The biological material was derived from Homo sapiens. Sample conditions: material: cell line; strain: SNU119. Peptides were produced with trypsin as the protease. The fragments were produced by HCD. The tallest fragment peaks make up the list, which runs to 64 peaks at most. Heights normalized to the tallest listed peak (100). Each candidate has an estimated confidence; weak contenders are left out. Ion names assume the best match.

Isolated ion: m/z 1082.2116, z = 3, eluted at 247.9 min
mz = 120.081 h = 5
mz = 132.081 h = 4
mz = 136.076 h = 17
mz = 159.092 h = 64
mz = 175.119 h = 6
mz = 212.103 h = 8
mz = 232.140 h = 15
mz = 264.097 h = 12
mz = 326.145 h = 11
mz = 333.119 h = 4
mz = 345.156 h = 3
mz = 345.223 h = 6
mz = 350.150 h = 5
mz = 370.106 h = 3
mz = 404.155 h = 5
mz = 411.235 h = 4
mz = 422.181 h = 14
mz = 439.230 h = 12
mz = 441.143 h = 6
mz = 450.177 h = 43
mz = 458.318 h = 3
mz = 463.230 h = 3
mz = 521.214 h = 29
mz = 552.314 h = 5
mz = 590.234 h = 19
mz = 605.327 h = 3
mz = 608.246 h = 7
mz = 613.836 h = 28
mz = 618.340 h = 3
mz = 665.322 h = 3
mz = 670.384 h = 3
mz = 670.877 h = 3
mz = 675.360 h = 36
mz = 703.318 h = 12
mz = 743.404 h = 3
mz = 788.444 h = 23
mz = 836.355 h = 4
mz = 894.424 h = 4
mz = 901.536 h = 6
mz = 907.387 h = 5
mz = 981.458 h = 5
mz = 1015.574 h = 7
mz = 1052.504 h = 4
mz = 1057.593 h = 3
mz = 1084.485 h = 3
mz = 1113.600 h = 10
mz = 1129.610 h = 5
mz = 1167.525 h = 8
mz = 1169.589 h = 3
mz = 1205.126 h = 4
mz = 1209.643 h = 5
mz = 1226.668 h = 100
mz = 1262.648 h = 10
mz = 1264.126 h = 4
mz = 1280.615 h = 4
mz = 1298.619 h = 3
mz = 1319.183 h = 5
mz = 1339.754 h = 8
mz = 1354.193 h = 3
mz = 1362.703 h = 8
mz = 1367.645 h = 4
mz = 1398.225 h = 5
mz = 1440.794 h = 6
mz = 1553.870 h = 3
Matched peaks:
175.12,y(1)
232.14,y(2)
345.22,y(3)
618.34,y(5)
675.36,y(6)
788.44,y(7)
901.54,y(8)
1015.57,y(9)
1129.61,y(10)
1226.67,y(11)
613.84,y(11)^2
1339.75,y(12)
670.38,y(12)^2
1440.79,y(13)
1553.87,y(14)
1205.13,y(22)^2
1262.65,y(23)^2
1319.18,y(24)^2
1362.70,y(25)^2
1398.23,y(26)^2
264.10,b(2)
450.18,b(3)
521.21,b(4)
608.25,b(5)
836.36,b(7)
907.39,b(8)
1209.64,y(11)-NH3
605.33,y(11)-NH3^2
1354.19,y(25)-NH3^2
590.23,b(5)-H2O
703.32,b(6)-H2O
422.18,a(3)
212.10,int. PN
326.15,int. PNN
345.16,int. WAS
350.15,int. YW
439.23,int. IPNN
552.31,int. PNNLI
136.08,Y immonium
159.09,W immonium
Putative IDs:
#1 (carb)-GYWASLDASTQTTHELTIPNNLIGC(cam)IIGR | firm
Modified residues: carbamylation on the N-terminus and carbamidomethylation on C25 | From protein: Poly(rC)-binding protein 1 (PCBP1, Q15365) | Residues: 269-297 | Neutral mass: 3243.613 Da